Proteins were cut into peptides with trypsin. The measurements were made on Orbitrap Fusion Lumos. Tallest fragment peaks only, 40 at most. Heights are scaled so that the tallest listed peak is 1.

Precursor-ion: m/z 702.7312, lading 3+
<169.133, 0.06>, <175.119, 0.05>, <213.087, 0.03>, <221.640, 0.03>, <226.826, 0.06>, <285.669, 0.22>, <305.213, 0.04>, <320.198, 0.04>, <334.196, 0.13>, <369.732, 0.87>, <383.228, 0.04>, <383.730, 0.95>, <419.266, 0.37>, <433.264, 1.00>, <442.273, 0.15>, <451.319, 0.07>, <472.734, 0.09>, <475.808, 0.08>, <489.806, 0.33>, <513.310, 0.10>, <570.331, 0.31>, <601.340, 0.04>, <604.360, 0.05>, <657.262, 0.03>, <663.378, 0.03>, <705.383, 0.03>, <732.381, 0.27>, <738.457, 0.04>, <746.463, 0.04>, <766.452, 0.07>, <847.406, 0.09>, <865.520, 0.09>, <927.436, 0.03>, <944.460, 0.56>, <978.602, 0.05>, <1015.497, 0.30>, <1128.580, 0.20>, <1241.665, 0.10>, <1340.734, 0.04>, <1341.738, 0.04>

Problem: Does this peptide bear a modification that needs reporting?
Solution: The answer is yes: a TMTpro tag on the N-terminus.

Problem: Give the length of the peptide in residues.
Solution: It has 17 residues.

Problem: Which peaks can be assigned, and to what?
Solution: 175.12 = y1 +R | 601.34 = y5 | 732.38 = y6 +M | 847.41 = y7 +D | 944.46 = y8 +P | 472.73 = y8^2 | 1015.50 = y9 +A | 1128.58 = y10 +I | 1241.67 = y11 +L | 1340.73 = y12 +V | 442.27 = b1 +(+304.21)-H | 221.64 = b1^2 | 513.31 = b2 +A | 570.33 = b3 +G | 285.67 = b3^2 | 334.20 = b4^2 +P | 766.45 = b5 +V | 383.73 = b5^2 | 865.52 = b6 +V | 433.26 = b6^2 | 978.60 = b7 +L | 489.81 = b7^2 | 927.44 = y8-NH3 | 738.46 = a5 | 213.09 = int PD | 657.26 = int PDMQNA | 305.21 = cleaved tag | 1341.74 = y12 13C

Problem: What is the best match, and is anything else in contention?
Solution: (+304.21)-HAGPVVLIAPDMQNALR (99%)

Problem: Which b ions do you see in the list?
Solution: b1, b2, b3, b4, b5, b6 and b7.